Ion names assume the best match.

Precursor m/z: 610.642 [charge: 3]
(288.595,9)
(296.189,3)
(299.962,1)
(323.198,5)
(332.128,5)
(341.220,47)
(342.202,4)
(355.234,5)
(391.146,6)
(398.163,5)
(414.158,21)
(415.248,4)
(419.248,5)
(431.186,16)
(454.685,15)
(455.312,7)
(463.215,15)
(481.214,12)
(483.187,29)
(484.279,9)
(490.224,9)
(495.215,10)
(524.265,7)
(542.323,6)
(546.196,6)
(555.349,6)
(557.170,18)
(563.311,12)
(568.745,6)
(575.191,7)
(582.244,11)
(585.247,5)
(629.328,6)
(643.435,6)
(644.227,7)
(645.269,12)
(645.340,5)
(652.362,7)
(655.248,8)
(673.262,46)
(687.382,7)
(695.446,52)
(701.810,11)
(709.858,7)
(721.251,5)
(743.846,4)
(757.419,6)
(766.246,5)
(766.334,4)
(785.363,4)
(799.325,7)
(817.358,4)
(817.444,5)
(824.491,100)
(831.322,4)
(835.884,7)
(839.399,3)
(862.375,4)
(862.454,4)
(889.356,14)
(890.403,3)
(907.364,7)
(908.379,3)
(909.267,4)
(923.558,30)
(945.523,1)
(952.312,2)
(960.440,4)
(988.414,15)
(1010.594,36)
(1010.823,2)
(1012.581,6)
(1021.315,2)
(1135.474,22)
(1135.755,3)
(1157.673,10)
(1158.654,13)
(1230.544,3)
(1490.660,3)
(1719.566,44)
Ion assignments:
y3 +PPK: 341.220
y6 +LQL: 695.446
y7 +E: 824.491
y8 +V: 923.558
y9 +S: 1010.594
b6: 673.262
b8 +FS: 907.364
b10 +VE: 1135.474
b5-NH3: 557.170
b6-H2O: 655.248
b8-H2O: 889.356
b9-H2O: 988.414
b11-H2O: 1230.544
a6: 645.269
int(VEL): 342.202
int(LQL): 355.234
int(ELQL): 484.279
ID: PSDNC[Carbamidomethyl]VFSVELQLPPK
Estimated confidence: 90%
Modifications: carbamidomethylation on C5
Molecular formula: C81H128N20O26S
Calculated monoisotopic mass: 1828.9029 Da
Source protein: Amine oxidase [copper-containing] 3 (AOC3, Q16853)
Residues: 91-106
Order not fixed by the main ion series: P1-V6, L11-L13, P14-K16

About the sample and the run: Sampled organism(s): Homo sapiens. Proteolysis: trypsin. MS/MS acquired on timsTOF Pro. Peaks come from MaxQuant's processed lists, in which most multiply charged fragments are given as 1+.